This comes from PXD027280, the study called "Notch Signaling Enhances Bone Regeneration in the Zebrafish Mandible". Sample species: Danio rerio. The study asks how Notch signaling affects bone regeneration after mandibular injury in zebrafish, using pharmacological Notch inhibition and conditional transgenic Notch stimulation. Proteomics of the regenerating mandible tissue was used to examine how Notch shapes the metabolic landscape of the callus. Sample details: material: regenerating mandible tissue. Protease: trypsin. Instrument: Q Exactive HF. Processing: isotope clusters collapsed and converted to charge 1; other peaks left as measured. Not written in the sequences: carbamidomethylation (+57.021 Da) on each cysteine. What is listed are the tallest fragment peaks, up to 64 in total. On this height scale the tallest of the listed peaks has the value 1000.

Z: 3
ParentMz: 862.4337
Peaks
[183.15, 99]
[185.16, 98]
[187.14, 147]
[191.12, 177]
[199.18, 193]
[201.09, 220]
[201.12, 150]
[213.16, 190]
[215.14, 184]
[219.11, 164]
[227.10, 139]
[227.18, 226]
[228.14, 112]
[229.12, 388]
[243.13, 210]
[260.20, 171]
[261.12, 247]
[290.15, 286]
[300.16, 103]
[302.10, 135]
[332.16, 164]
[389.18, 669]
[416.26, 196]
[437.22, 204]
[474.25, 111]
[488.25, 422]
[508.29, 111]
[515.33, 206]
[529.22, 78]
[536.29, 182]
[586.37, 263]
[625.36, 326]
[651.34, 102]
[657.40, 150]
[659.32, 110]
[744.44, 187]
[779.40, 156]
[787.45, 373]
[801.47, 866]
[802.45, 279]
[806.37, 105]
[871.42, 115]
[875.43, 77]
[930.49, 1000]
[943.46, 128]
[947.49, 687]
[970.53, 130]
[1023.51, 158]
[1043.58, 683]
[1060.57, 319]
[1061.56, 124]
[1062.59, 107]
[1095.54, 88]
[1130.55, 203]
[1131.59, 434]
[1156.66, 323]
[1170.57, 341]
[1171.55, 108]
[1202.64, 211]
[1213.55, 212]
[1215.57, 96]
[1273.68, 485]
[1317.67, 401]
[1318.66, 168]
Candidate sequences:
1) AFAFVTFADDQVAAALCGEDLIIK - 99%
Mods: only the fixed ones
Formula: C118H181N27O36S
Monoisotopic mass: 2584.2883 Da
Intensity explained: 28%
Cleavages seen: 13 of 23
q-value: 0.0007
Source protein: TAR DNA-binding protein 43 isoform X1 (tardbpb, A0AC58JQD8)
Observed mass: 2584.279 Da
Order taken from the database: A1-F2, T6-Q11, G18-L21, I23-K24
Peak assignments: 260.20: y_2 | 187.14: y_3^2 | 787.45: y_7 | 947.49: y_8 | 474.25: y_8^2 | 1060.57: y_9 | 1131.59: y_10 | 1202.64: y_11 | 1273.68: y_12 | 219.11: b_2 | 290.15: b_3 | 437.22: b_4 | 536.29: b_5 | 1213.55: b_11 | 191.12: a_2 | 508.29: a_5 | 302.10: ADD internal